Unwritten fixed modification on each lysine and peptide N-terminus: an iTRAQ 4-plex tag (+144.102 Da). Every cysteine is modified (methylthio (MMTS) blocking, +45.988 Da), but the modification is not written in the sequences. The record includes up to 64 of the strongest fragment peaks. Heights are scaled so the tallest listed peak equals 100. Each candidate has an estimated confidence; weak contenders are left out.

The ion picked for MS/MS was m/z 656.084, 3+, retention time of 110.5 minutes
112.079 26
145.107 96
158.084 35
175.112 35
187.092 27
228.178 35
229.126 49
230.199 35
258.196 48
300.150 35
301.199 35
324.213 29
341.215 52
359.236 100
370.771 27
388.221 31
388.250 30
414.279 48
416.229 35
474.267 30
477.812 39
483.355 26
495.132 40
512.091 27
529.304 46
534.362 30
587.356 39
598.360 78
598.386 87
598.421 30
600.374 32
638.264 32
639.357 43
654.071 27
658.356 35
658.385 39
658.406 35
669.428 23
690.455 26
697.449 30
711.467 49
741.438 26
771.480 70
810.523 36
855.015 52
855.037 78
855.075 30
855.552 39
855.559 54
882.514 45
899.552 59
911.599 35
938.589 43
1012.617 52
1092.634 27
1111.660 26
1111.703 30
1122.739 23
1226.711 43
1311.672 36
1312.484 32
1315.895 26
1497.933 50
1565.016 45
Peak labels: 359.236: y3 +LAR, 474.267: y4 +D, 587.356: y5 +L, 658.385: y6 +A, 771.480: y7 +L, 1012.617: y9 +IQ, 1111.703: y10 +V, 1226.711: y11 +D, 855.015: y14^2+ +PIK, 258.196: b1 +L, 370.771: b4^2+ +PIK, 855.552: b5 +D, 477.812: b6^2+ +V, 534.362: b7^2+ +I, 598.386: b8^2+ +Q, 690.455: b10^2+ +LA, 229.126: y2-NH3, 882.514: y8-NH3, 741.438: y12-NH3^2+, 230.199: a1, 810.523: int PIKDVI
Putative IDs: {"LPIKDVIQLALDLAR": "99%"}
Share of listed intensity explained: 36% | Cleavages seen: 10 of 14 | Precursor neutral mass: 1965.230 Da | Order taken from the database: P2-K4, L13-R15

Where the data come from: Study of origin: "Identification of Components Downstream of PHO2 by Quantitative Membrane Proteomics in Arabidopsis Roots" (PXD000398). The origin of the sample is Arabidopsis thaliana. Sample conditions: material: root; fraction: SCX fraction 48. The protease here was trypsin. Data acquired on TripleTOF 5600.